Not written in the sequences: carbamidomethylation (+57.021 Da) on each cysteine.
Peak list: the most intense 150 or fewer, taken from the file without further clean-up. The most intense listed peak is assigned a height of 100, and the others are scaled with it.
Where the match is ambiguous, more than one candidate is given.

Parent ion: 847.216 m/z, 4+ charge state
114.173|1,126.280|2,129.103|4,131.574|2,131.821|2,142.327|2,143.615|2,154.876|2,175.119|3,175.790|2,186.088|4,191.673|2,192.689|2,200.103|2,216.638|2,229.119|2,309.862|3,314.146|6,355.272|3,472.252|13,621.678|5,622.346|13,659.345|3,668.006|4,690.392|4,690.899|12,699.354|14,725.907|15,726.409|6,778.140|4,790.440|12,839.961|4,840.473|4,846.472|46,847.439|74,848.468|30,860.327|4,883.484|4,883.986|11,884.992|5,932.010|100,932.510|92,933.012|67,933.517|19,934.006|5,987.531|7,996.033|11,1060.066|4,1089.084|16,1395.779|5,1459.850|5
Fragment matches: 175.119 [y1] | 186.088 [int. QG] | 200.103 [int. AQ] | 229.119 [int. VE] | 314.146 [int. QGQ] | 355.272 [b3] | 621.678 [y18(3+)] | 690.392 [y13(2+)] | 690.899 [y13(2+) iso1] | 725.907 [y14(2+)] | 726.409 [y14(2+) iso1] | 790.440 [y7] | 839.961 [y16(2+)] | 883.484 [y17(2+)] | 883.986 [y17(2+) iso1] | 932.010 [y18(2+)] | 932.510 [y18(2+) iso1] | 933.012 [y18(2+) iso2] | 933.517 [y18(2+) iso3] | 987.531 [y19-NH3(2+)] | 996.033 [y19(2+)] | 1060.066 [y21(2+)]
Peptide: KILAAQGQLSAQGGAQPSVEAPAAPRPTATQLTR isolated at M+1
Certainty: 40%
Close rivals: KILAAQ(deam)GQLSAQGGAQPSVEAPAAPRPTATQLTR - 20%; KILAAQGQ(deam)LSAQGGAQPSVEAPAAPRPTATQLTR - 15%; KILAAQGQLSAQ(deam)GGAQPSVEAPAAPRPTATQLTR - 15%
Species: Homo sapiens

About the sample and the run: The sample was obtained from Homo sapiens. Protease for the digest: trypsin. The technique used to fragment the peptides was HCD.